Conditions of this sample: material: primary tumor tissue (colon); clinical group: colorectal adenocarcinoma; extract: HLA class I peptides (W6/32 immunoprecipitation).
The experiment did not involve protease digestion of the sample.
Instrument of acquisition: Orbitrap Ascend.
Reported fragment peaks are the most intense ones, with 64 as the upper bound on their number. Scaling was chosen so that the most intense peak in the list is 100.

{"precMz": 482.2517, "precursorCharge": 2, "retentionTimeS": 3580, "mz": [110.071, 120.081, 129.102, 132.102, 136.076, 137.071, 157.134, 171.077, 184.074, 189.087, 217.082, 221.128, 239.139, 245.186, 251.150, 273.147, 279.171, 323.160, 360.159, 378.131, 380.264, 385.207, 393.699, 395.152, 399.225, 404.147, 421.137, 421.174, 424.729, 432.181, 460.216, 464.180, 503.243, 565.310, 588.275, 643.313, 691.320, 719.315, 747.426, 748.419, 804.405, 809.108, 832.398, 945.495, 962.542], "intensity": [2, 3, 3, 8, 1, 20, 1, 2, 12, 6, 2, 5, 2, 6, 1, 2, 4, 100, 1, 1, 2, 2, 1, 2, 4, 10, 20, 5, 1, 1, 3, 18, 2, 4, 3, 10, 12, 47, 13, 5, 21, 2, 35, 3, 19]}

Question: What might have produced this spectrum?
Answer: SESRAGMLL - 0.99

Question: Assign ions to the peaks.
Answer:
132.102,y_1
245.186,y_2
217.082,b_2
460.216,b_4
588.275,b_6
719.315,b_7
360.159,b_7^2
832.398,b_8
189.087,a_2
691.320,a_7
804.405,a_8

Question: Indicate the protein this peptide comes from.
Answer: DENN domain-containing protein 4C (DENND4C, Q5VZ89), residues 1049 to 1057.